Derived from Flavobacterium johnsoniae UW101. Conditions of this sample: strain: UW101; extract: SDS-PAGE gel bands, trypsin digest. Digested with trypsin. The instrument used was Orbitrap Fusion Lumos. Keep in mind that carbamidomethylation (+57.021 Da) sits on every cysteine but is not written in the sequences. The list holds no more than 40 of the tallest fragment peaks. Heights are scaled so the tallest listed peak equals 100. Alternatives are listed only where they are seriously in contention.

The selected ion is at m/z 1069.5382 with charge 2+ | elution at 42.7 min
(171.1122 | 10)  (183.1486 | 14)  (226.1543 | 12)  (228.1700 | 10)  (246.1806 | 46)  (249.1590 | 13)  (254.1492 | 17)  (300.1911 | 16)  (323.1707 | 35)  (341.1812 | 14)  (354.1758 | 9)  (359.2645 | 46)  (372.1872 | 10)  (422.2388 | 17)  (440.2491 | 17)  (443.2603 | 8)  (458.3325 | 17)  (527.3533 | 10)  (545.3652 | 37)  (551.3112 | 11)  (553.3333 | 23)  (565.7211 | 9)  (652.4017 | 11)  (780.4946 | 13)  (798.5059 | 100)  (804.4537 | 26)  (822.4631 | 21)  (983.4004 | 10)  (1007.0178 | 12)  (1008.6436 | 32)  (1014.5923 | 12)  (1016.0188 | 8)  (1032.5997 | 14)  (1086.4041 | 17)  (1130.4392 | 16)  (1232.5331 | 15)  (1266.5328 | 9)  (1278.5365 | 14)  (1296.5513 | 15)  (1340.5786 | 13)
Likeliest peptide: AVSGTVSDNAGM(ox)PLPGVSVLVK with an aluminium ion in place of three protons (+23.958 Da); the site is not settled
Confidence in the match: tentative
Other contenders: n/a
Precursor neutral mass: 2137.062 Da
Peak annotations: y8 (798.5059) | y2 (246.1806) | y3 (359.2645) | y5 (545.3652) | y10 (1008.6436) | int(PGVSVL) (553.3333) | y4 (458.3325) | int(PGVSV) (440.2491) | int(PGV) (254.1492) | b12 (1130.4392) | int(SVL) (300.1911) | int(PGVS) (341.1812) | y8-H2O (780.4946) | b14 (1340.5786) | b11 (983.4004) | b2 (171.1122) | y2-H2O (228.1700) | y5-H2O (527.3533)